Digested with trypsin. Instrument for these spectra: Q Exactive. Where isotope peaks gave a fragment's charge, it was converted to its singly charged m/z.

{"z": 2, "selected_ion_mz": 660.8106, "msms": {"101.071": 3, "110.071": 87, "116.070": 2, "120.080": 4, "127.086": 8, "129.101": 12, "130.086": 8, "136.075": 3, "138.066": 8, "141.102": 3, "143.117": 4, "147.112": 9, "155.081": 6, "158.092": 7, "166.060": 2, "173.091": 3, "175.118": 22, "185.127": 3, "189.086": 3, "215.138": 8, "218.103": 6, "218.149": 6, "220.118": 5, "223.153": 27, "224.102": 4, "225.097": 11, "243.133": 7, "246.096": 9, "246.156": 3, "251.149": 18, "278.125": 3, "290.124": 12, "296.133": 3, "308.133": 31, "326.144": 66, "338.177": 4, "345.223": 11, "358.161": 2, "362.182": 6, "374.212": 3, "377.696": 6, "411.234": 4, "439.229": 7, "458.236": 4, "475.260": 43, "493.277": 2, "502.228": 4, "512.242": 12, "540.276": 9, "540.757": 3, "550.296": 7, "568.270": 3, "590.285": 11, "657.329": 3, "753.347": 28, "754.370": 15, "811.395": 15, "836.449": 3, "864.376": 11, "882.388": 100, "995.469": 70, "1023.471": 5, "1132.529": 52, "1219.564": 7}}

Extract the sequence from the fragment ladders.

From precursor m/z 660.8106 and charge 2+, the neutral mass comes to 1319.607 Da.

y series, reading in from the C-terminus, initial value water plus a proton (19.018):
y1 175.118: +156.100 = R
y2 246.156: +71.038 = A
y3 374.212: +128.056 = Q
y4 475.260: +101.048 = T
y5 590.285: +115.025 = D
y6 753.347: +163.062 = Y
y7 882.388: +129.041 = E
y8 995.469: +113.081 = L/I
y9 1132.529: +137.060 = H
y10 1219.564: +87.035 = S
Final y -> MH+: 101.05 = T

b ions, from the N-terminus, starting at a proton (1.007):
b2 189.086: +188.079 = a gap, perhaps G + M, or S + T
b3 326.144: +137.058 = H
b4 439.229: +113.085 = L/I
b5 568.270: +129.041 = E

The matching sequence is TSHIEYDTQAR, which has a calculated mass of 1319.611 Da. Caveat: nothing in these steps tells L from I.

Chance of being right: 0.99
Assignments: y1 (175.118), y2 (246.156), y3 (374.212), y4 (475.260), y5 (590.285), y6 (753.347), y7 (882.388), y8 (995.469), y9 (1132.529), y10 (1219.564), b2 (189.086), b3 (326.144), b4 (439.229), b5 (568.270), y1-NH3 (158.092), y4-NH3 (458.236), y7-H2O (864.376), b3-H2O (308.133), a4 (411.234), a5 (540.276), int(IE-CO) (215.138), int(HI-CO) (223.153), int(SH) (225.097), int(IE) (243.133), int(HI) (251.149), int(SHI) (338.177), imm. Q (101.071), imm. H (110.071), imm. Y (136.075)